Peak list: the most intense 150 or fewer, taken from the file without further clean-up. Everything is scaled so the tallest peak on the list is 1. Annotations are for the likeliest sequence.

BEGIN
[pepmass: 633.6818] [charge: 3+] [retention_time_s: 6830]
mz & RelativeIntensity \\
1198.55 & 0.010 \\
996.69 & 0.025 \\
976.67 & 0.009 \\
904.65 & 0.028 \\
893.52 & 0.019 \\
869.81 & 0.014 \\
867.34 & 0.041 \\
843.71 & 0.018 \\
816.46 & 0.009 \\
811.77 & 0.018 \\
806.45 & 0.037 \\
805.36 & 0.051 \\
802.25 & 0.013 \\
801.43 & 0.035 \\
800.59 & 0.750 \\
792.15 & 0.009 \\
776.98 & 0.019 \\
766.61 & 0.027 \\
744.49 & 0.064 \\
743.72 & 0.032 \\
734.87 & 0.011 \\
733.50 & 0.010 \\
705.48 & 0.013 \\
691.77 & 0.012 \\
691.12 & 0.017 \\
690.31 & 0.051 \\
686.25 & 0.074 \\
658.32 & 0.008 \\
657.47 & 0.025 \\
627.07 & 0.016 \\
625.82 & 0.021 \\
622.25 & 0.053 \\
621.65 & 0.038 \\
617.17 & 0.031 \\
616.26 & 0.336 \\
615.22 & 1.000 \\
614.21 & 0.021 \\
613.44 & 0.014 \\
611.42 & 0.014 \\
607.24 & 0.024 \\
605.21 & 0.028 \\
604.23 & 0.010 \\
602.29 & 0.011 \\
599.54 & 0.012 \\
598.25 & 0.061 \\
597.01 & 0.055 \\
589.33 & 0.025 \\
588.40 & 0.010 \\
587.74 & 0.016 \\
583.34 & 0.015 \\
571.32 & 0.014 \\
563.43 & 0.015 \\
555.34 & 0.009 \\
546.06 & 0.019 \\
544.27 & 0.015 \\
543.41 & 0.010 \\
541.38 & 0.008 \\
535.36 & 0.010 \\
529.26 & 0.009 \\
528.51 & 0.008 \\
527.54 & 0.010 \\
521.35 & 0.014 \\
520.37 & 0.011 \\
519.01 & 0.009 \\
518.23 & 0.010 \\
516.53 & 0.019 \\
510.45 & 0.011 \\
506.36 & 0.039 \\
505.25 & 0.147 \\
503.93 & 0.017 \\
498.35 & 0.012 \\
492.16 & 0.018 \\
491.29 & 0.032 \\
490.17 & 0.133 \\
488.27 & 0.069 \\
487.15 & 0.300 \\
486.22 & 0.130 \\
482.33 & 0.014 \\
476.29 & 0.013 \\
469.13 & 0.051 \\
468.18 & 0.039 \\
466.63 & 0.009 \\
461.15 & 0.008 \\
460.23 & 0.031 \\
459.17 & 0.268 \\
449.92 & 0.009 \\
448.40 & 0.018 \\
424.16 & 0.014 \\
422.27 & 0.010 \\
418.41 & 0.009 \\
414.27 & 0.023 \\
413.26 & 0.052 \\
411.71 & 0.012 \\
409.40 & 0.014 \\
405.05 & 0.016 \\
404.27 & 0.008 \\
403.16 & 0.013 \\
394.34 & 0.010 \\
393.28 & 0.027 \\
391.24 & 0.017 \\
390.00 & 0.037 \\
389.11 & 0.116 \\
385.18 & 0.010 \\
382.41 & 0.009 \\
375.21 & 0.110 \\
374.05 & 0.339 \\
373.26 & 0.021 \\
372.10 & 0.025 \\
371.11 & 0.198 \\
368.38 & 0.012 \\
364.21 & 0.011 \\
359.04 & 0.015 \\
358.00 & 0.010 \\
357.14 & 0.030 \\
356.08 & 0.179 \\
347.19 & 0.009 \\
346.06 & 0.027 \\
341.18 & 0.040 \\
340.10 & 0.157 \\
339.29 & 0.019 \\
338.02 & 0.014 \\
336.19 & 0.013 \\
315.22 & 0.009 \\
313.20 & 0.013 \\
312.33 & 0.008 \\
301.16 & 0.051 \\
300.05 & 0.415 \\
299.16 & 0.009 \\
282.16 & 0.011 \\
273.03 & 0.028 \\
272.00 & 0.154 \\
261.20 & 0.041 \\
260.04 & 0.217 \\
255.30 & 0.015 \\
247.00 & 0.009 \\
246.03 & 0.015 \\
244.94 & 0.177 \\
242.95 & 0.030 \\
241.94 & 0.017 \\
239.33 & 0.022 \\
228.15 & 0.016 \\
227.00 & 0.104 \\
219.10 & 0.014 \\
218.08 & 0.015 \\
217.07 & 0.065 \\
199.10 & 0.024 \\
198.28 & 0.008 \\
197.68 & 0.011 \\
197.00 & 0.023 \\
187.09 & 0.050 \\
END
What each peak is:
m/z 490.17: y4
m/z 690.31: y6 +SL
m/z 805.36: y7 +D
m/z 904.65: y8 +V
m/z 800.59: y14^2
m/z 300.05: b2 +LW
m/z 413.26: b3 +L
m/z 657.47: b5 +DE
m/z 867.34: b7 +PL
m/z 272.00: a2
m/z 491.29: y4 iso1
m/z 658.32: b5 iso1
m/z 691.12: y6 iso1
Shortlist: {"LWLDEPLKVDSLSQQK": "99%"}
Formula: C86H139N21O27
Precursor error: +4.5 ppm
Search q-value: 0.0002
From protein: Lipoprotein-releasing system transmembrane protein LolC (lolC, P0ADC5)
Organism: Escherichia coli
Measured neutral mass: 1898.024 Da

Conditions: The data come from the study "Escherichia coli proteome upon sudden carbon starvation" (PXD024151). The sample is from Escherichia coli. Experimental condition: material: cells. The protein sample was treated with trypsin for digestion. The spectra come from LTQ Orbitrap Elite, and fragmentation was by CID. Expect fragment mass errors of up to 0.5 m/z.